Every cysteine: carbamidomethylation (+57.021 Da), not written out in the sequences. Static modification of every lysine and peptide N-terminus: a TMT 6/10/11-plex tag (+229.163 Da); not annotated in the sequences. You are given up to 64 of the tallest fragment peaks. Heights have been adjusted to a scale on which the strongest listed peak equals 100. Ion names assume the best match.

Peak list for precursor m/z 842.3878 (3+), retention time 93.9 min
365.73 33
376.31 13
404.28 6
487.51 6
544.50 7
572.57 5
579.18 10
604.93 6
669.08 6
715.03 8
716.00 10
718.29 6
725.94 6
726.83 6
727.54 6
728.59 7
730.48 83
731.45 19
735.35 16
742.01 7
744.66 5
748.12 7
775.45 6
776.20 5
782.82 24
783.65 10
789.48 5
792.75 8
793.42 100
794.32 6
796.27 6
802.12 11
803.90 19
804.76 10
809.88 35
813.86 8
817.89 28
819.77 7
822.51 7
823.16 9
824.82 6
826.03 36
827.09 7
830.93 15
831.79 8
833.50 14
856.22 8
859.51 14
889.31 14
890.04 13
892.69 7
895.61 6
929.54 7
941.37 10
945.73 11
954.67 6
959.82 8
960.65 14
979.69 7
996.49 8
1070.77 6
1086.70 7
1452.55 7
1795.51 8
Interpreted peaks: y4 (730.48), parent-H3PO4 3+ (809.88), y4 2+ (365.73), y4 M+1 (731.45), b5 (735.35), y6 (960.65), y5 (859.51), b14-H2O 2+ (889.31), y1 (376.31), b7 (996.49), b11 (1452.55), b2 (404.28), b13-H2O 2+ (824.82), b11 2+ (726.83)
Plausible peptides:
  SSPAYCTS[+79.9663]SSDITEPEQK [40%]
  SSPAYCTSS[+79.9663]SDITEPEQK [35%]
  SSPAYCTSSS[+79.9663]DITEPEQK [15%]
Protein: Ras/Rap GTPase-activating protein SynGAP (Syngap1, F6SEU4)
Protein positions: 816-833
Taxon: Mus musculus
Measured neutral mass: 2524.142 Da

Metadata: The material is from Mus musculus. The sample: material: striatum; treatment: L-DOPA; extract: phosphopeptide enrichment (Fe-NTA). Digest: trypsin. Acquisition details: instrument Orbitrap Fusion, fragmentation CID. Fragment masses are of low resolution, good to about 0.5 m/z.